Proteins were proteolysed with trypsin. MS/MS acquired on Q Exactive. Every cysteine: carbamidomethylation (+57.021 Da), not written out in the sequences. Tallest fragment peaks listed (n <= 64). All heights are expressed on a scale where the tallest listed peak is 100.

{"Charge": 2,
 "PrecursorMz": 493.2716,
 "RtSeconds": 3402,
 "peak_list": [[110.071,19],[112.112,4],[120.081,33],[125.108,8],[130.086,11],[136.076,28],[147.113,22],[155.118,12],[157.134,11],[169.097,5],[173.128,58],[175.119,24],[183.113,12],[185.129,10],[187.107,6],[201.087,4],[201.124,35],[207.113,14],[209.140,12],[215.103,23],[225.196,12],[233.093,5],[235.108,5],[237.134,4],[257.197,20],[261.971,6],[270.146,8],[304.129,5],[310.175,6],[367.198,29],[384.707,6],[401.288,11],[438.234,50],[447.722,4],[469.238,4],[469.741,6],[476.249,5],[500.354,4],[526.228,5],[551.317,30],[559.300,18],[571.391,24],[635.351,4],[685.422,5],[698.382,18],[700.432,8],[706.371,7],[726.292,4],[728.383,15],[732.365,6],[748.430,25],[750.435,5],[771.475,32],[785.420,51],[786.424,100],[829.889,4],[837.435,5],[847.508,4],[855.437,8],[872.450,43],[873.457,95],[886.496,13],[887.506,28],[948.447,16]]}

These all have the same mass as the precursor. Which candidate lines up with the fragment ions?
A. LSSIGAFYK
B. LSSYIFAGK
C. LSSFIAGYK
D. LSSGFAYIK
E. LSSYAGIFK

C
How many b and y ions does each candidate match? 6 for A, 5 for B, 9 for C, 5 for D and 5 for E.

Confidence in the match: firm
What each peak is:
a2 173.128
y7 785.420
y4 438.234
y8 872.450
b2 201.124
imm F 120.081
y5 551.317
y3 367.198
imm Y 136.076
y1 147.113
y6 698.382
SF-CO internal 207.113
b2-H2O 183.113
IA-CO internal 157.134
y1-NH3 130.086
IA internal 185.129
b3-H2O 270.146
y2 310.175
SF internal 235.108
Apparently also in the isolation window: VDAEAVLIR, charge 2, m/z 493.29; its peaks: y1 175.119, b2 215.103, y3 401.288, y4 500.354, y5 571.391, y6 700.432, y7 771.475, y8 886.496